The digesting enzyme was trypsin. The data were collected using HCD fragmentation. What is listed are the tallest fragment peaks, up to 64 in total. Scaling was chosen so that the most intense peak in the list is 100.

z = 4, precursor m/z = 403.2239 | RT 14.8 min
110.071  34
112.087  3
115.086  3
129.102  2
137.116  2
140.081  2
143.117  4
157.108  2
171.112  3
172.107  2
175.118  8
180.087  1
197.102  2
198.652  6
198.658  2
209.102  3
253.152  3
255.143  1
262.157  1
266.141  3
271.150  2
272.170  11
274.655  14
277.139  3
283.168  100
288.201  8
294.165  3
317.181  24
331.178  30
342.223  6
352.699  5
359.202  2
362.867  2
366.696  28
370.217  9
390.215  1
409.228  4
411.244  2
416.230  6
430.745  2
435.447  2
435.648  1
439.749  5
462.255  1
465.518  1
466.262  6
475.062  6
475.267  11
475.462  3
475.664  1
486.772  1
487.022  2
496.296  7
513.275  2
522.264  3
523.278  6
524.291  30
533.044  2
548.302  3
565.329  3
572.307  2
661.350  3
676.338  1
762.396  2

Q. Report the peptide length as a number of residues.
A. Its length is 15 residues.

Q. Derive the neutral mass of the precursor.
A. 1608.866 Da [(m/z − 1.00728) × 4].

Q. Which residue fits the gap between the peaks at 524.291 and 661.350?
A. Observed difference: 137.059. Matching residue: histidine (H). Residue mass: 137.059.

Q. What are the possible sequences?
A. GRGVPGHAVVDHRPR
P(correct): 99%
Alternatives: none in contention

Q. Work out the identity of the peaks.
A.
y1 175.118
y2 272.170
y4 565.329
y4++ 283.168
y6++ 390.215
y7++ 439.749
y8++ 475.267
y8+++ 317.181
y9+++ 362.867
y10++ 572.307
b3 271.150
b4 370.217
b6 524.291
b7 661.350
b7++ 331.178
b8++ 366.696
b9++ 416.230
b11++ 523.278
y1-H2O 157.108
y2-NH3 255.143
y3-NH3 411.244
y4-NH3 548.302
y4-NH3++ 274.655
y6-NH3 762.396
y7-H2O++ 430.745
b2-NH3 197.102
a4 342.223
a6 496.296
internal AV-CO 143.117
internal AV 171.112
internal HA 209.102
internal HR 294.165
immonium H 110.071
immonium R-NH3 112.087